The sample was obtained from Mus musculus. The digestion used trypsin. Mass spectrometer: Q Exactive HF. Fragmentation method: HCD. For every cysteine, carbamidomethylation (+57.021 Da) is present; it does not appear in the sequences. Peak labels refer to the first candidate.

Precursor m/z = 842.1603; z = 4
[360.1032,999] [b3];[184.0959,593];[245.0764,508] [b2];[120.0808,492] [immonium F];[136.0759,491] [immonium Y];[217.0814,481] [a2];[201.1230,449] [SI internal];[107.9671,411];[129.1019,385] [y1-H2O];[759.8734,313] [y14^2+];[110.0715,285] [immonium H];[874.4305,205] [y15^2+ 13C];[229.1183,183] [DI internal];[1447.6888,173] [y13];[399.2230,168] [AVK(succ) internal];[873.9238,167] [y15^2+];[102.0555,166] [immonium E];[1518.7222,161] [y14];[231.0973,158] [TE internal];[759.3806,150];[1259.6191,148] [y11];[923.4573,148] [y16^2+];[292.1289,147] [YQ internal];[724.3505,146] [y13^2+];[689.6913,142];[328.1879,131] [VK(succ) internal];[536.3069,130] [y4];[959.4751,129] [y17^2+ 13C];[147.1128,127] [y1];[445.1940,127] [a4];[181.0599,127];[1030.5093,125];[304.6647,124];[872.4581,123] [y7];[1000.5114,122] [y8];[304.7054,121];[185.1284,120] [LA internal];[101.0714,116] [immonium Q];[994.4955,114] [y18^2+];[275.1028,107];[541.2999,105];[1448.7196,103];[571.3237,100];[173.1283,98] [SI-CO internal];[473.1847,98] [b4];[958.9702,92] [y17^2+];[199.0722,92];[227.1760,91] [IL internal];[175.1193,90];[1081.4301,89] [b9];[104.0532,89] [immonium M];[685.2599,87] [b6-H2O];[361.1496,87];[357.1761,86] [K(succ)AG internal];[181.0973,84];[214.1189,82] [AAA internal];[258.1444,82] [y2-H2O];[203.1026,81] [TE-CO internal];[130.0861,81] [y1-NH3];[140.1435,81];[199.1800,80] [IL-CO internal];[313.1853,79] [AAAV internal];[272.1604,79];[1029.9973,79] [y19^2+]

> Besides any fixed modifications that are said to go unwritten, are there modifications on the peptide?
Yes. On the peptide: succinylation on K16.

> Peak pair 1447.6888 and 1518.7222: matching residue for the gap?
With a residue mass of 71.0371, alanine (A) matches the gap of 71.0334.

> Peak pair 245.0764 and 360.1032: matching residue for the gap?
Gap 115.0268: aspartate (D), residue mass 115.0269.

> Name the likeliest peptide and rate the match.
DEDITEYQSILAAAVK(succ)AGMSTAQAQHFLEK
Reliability: confident
Alternatives: none

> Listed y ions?
y1, y4, y7, y8, y11, y13, y14, y15, y16, y17, y18 and y19.

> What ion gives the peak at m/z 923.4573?
m/z: 923.4573 | Ion: y16^2+ | Description: the last 16 residues (VKAGMSTAQAQHFLEK), charge 2+